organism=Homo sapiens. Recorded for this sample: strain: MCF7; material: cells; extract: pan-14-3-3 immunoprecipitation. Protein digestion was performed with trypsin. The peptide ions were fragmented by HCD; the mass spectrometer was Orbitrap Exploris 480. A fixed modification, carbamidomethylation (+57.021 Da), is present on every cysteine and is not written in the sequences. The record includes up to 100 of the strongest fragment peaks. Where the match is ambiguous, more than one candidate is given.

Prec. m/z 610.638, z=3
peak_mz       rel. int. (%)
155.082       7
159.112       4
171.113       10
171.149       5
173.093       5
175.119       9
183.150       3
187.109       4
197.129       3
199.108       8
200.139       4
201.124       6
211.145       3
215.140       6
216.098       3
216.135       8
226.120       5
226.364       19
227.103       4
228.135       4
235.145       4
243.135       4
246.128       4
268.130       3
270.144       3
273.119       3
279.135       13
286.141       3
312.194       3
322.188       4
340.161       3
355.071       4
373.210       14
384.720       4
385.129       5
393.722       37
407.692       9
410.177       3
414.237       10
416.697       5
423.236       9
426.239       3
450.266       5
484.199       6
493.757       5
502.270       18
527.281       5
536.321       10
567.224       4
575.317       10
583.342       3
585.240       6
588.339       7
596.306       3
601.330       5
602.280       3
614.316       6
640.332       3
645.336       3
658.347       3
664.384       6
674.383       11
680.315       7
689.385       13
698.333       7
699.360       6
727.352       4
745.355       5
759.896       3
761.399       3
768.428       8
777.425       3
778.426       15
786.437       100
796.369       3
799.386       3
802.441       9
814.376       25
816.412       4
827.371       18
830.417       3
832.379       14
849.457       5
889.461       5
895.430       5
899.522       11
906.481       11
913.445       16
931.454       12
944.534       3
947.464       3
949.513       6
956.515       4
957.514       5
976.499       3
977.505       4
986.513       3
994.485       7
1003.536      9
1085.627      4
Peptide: CSHVTLEPGANQITFR 99%
Formula: C78H124N24O25S | Calculated monoisotopic mass: 1828.8890 Da | Explained intensity: 22% | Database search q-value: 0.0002 | Source protein: Trafficking protein particle complex subunit 10 (TRAPPC10, P48553) | Residues: 729-744
Ions assigned: 175.12 = y_1; 226.12 = int. PGA; 322.19 = y_2; 340.16 = int. PGAN; 385.13 = b_3; 423.24 = y_3; 484.20 = b_4; 493.76 = y_9-17(2+); 502.27 = y_9(2+); 536.32 = y_4; 585.24 = b_5; 664.38 = y_5; 680.32 = b_6-18; 698.33 = b_6; 761.40 = y_6-17; 778.43 = y_6; 827.37 = b_7; 849.46 = y_7; 889.46 = y_8-17; 906.48 = y_8; 986.51 = y_9-17; 1003.54 = y_9
Likely interfering peptide: TPLSQSMSVLPTSKPEK (3+), giving 199.11 = b_2; 312.19 = b_3; 373.21 = y_3; 527.28 = b_5; 588.34 = y_5; 614.32 = b_6; 689.39 = y_6; 745.36 = b_7; 786.44 = y_7; 899.52 = y_8; 931.45 = b_9; 1085.63 = y_10